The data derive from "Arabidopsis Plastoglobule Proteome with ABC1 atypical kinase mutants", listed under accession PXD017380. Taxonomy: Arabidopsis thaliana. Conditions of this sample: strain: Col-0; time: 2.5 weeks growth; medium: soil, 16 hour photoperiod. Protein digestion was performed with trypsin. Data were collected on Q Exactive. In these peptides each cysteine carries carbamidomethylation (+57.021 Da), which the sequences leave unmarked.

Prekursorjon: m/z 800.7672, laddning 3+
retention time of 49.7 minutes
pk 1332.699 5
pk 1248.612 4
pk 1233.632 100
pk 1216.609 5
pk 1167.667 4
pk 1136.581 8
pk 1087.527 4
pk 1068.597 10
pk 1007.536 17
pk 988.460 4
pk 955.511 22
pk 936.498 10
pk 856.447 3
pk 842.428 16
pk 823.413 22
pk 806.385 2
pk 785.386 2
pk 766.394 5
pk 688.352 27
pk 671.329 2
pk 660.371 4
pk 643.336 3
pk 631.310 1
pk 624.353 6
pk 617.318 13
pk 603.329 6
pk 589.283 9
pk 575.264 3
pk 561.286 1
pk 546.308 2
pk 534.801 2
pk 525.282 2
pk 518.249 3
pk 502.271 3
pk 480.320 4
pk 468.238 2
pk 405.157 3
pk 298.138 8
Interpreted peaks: 546.308 -> y4, 603.329 -> y5, 766.394 -> y6, 823.413 -> y7, 936.498 -> y8, 1007.536 -> y9, 1136.581 -> y10, 1233.632 -> y11, 617.318 -> y11 2+, 1332.699 -> y12, 405.157 -> b3, 518.249 -> b4, 589.283 -> b5, 688.352 -> b6, 842.428 -> b8, 955.511 -> b9, 1068.597 -> b10, 1167.667 -> b11, 806.385 -> y7-NH3, 1216.609 -> y11-NH3, 525.282 -> b5-CH4SO, 624.353 -> b6-CH4SO, 561.286 -> a5, 480.320 -> int PGILV, 631.310 -> int PEALGY
Proposed sequence: WAM(ox)LAVPGILVPEALGYGNWVK
Est. probability: 0.99
Formula: C115H174N26O28S
Calculated mass: 2399.2712 Da
Mass error: +3.6 ppm
Explained intensity: 88%
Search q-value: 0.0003
Source protein: Chlorophyll a-b binding protein 6, chloroplastic (LHCA1, Q01667)
Location: 93-114
Organism: Arabidopsis thaliana
Measured neutral mass: 2399.280 Da